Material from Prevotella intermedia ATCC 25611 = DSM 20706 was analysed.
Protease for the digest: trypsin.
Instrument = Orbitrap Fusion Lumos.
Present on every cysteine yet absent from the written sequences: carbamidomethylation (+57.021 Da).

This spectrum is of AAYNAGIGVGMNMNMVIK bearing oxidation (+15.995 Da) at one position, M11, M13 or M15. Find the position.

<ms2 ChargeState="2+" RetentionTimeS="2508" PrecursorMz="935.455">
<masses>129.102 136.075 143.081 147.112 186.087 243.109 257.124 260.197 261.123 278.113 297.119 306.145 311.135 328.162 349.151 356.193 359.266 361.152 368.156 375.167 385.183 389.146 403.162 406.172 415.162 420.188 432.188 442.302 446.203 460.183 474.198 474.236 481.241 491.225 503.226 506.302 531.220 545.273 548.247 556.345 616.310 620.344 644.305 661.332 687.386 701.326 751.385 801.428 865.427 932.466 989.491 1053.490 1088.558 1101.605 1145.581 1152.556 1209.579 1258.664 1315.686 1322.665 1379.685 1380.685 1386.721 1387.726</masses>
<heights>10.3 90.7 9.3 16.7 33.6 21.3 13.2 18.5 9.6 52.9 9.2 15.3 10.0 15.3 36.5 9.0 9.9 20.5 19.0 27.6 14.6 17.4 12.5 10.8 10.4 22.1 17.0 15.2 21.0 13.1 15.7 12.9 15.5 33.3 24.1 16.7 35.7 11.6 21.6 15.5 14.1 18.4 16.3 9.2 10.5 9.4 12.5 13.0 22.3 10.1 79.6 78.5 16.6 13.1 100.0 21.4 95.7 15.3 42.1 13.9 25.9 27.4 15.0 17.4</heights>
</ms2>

When tested against y4 at 506.302 and y5 at 620.344, the placement at M15 holds and the placement at M13 does not. Modification at M15 explains y4 at 506.302, y5 at 620.344 and y7 at 865.427; modification at M11 does not. The modification is placed on M15, which gives AAYNAGIGVGMNMNM[+15.9949]VIK.

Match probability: 99%
Peak identities:
m/z 147.112: y1 +K
m/z 260.197: y2 +I
m/z 359.266: y3 +V
m/z 506.302: y4 +M[+15.9949]
m/z 620.344: y5 +N
m/z 751.385: y6 +M
m/z 865.427: y7 +N
m/z 1053.490: y9 +GM
m/z 1152.556: y10 +V
m/z 1209.579: y11 +G
m/z 1322.665: y12 +I
m/z 1379.685: y13 +G
m/z 143.081: b2 +AA
m/z 306.145: b3 +Y
m/z 420.188: b4 +N
m/z 491.225: b5 +A
m/z 548.247: b6 +G
m/z 661.332: b7 +I
m/z 129.102: y1-H2O
m/z 442.302: y4-CH4SO
m/z 556.345: y5-CH4SO
m/z 687.386: y6-CH4SO
m/z 801.428: y7-CH4SO
m/z 932.466: y8-CH4SO
m/z 989.491: y9-CH4SO
m/z 1088.558: y10-CH4SO
m/z 1145.581: y11-CH4SO
m/z 1258.664: y12-CH4SO
m/z 1315.686: y13-CH4SO
m/z 1386.721: y14-CH4SO
m/z 403.162: b4-NH3
m/z 474.198: b5-NH3
m/z 531.220: b6-NH3
m/z 644.305: b7-NH3
m/z 701.326: b8-NH3
m/z 186.087: int. NA
m/z 243.109: int. NAG
m/z 278.113: int. YN
m/z 349.151: int. AYN
m/z 356.193: int. NAGI
m/z 361.152: int. NM[+15.9949]V
m/z 406.172: int. YNAG
m/z 474.236: int. NM[+15.9949]VI
m/z 136.075: Imm-Y
m/z 1380.685: y13 isotope
m/z 1387.726: y14-CH4SO isotope